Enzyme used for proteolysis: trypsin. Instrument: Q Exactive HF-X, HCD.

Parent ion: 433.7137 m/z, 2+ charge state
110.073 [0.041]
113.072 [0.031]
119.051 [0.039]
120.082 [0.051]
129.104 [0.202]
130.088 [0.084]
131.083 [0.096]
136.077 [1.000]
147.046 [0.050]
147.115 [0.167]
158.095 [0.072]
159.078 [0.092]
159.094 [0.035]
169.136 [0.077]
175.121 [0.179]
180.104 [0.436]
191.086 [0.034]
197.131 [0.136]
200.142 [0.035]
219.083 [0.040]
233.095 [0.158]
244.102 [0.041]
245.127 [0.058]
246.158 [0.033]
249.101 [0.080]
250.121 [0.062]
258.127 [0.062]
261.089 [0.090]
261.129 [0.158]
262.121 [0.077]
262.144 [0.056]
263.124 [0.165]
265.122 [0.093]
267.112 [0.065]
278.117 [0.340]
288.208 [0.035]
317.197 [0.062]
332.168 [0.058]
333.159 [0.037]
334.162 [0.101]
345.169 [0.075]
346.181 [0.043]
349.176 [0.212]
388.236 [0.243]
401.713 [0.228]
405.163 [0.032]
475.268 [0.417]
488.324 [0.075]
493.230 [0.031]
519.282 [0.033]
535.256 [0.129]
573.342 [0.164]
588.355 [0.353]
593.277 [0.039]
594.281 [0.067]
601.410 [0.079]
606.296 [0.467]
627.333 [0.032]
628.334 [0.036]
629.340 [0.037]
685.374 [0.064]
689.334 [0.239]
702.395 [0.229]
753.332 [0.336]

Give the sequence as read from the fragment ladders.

In neutral form, the 2+ precursor at m/z 433.7137 has a mass of 865.413 Da.

Start at 19.018 (water plus a proton) and follow the y series from the C-terminus:
y1 147.115: +128.097 = K
y2 262.144: +115.029 = D
y3 349.176: +87.032 = S
y4 535.256: +186.080 = W
y5 606.296: +71.040 = A
y6 753.332: +147.036 = M(+15.99)
MH+ minus the last y ion: 113.09 = L/I

The b ions, taken from the N-terminus, build up from a proton (1.007):
b2 261.129: +260.122 = a gap that could be L/I + M(+15.99), or P + Y
b3 332.168: +71.039 = A

Assigned peptide IM(+15.99)AWSDK, theoretical mass 865.400 Da. Telling L from I takes more than these masses.

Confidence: 99%
What each peak is: {"y5": 606.30, "y6": 753.33, "y6-CH4SO": 689.33, "prec-CH4SO^2+": 401.71, "y3": 349.18, "y1-H2O": 129.10, "y1": 147.12, "b2": 261.13, "b2-CH4SO": 197.13, "y4": 535.26, "y1-NH3": 130.09, "b3": 332.17, "y2": 262.14, "immonium W": 159.09, "int M(+15.99)AW": 405.16}